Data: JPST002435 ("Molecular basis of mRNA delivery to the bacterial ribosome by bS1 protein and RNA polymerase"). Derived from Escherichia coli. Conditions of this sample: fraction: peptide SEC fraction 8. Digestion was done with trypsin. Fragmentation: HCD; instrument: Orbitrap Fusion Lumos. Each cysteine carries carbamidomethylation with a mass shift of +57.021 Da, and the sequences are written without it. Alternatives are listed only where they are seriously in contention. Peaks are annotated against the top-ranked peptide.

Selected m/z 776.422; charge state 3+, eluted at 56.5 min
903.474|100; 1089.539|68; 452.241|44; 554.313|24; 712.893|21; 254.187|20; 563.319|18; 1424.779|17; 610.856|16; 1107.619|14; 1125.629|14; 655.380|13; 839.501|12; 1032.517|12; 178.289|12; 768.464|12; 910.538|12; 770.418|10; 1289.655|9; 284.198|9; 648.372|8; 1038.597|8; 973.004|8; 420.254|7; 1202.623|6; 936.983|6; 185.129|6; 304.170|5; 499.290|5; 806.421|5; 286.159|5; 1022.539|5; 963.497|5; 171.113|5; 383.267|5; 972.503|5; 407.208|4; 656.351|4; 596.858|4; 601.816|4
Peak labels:
ion	m/z
y3+ +TMR	407.208
y7+	806.421
y8+ +P	903.474
y8++	452.241
y9+ +E	1032.517
y10+ +G	1089.539
y11+ +I	1202.623
y11++	601.816
y12+ +S	1289.655
b5+	499.290
b7+ +GV	655.380
b8+ +I	768.464
b9+ +A	839.501
b9++	420.254
b10+ +A	910.538
b11+ +Q	1038.597
b12+ +S	1125.629
b12++	563.319
b14++ +IG	648.372
b15+ +E	1424.779
b15++	712.893
b12-H2O+	1107.619
b12-H2O++	554.313
b13-H2O++	610.856
p-H2O+++	770.418
internal-IG	171.113
internal-AI	185.129
internal-VIA	284.198
internal-IGVI	383.267
Putative peptide: KGEAIGVIAAQSIGEPGTQLTMR, probability 0.99
Mods: none | Calculated monoisotopic mass: 2326.2315 Da | Share of listed intensity explained: 86% | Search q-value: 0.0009 | Source protein: DNA-directed RNA polymerase subunit beta' (rpoC, P0A8T8) | Residues: 911-933 | Organism: Escherichia coli | Cleavage: one end was not made by the enzyme | Order taken from the database: K1-I5, G6-V7, G17-L20, T21-R23